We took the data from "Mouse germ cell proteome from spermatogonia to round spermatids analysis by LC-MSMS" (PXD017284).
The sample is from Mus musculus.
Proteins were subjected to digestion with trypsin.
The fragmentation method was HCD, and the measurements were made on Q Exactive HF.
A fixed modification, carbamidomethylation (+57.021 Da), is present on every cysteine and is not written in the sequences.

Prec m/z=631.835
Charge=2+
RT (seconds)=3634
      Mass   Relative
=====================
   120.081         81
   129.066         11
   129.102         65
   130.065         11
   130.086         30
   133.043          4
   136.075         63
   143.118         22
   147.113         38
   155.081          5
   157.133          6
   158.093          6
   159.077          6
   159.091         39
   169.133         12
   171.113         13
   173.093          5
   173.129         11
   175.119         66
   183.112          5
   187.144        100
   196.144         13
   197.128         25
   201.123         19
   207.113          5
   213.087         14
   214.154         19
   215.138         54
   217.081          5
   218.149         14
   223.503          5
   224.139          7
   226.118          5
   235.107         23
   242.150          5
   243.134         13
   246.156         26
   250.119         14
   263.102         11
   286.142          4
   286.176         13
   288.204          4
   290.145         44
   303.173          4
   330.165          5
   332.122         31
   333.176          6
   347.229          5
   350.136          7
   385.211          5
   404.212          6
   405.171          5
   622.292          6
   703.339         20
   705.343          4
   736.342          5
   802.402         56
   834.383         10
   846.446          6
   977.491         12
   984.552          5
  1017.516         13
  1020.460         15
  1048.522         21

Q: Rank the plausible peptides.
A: TLAMDTILAN(+0.98)AK [99%]

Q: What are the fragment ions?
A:
| m/z | ion |
|---|---|
| 147.113 | y1 |
| 218.149 | y2 |
| 333.176 | y3 |
| 404.212 | y4 |
| 846.446 | y8 |
| 977.491 | y9 |
| 1048.522 | y10 |
| 215.138 | b2 |
| 286.176 | b3 |
| 129.102 | y1-H2O |
| 130.086 | y1-NH3 |
| 201.123 | y2-NH3 |
| 197.128 | b2-H2O |
| 187.144 | a2 |
| 330.165 | internal DTI |

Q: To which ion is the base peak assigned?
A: m/z 187.144 represents a2, namely the first 2 residues (TL), charge 1+, minus CO.

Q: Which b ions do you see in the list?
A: b2 and b3.